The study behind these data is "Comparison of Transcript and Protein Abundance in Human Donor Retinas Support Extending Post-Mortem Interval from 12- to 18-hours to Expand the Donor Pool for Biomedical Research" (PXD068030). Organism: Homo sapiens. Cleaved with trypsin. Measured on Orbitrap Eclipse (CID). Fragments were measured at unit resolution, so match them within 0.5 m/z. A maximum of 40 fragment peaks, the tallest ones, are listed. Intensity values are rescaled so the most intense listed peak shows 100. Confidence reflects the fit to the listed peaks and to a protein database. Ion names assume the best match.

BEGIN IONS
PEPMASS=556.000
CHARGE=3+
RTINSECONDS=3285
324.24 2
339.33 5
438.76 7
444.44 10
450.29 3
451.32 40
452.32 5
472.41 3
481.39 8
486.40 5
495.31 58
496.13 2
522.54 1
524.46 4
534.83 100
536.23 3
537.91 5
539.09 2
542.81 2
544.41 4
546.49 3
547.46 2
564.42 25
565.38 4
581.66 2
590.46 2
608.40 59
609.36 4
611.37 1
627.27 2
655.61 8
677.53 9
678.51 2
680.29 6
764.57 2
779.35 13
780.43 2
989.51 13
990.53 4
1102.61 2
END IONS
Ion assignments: y3^2+ 339.33; b5^2+ 438.76; y5^2+ 444.44; y1 451.32; y1 M+1 452.32; b6-H2O^2+ 486.40; b6^2+ 495.31; b7-H2O^2+ 542.81; y2-H2O 546.49; y2 564.42; y2 M+1 565.38; b8^2+ 608.40; y3 677.53; y3 M+1 678.51; b4 779.35; b4 M+1 780.43; b6 989.51; b6 M+1 990.53; b7 1102.61
Rank 1: (+304.21)-QGC(+57.02)EPILIK(+304.21)
Estimated confidence: 99%
Also possible: none found
Modified residues: a TMTpro tag on the N-terminus, carbamidomethylation on C3 and a TMTpro tag on K9
Monoisotopic mass: 1664.9781 Da
Matched intensity: 62%
Cleavages seen: 5 of 8
From protein: Secreted frizzled-related protein 3 (FRZB, Q92765)
Neutral mass: 1664.978 Da
Residues whose order the peaks leave open: Q1-E4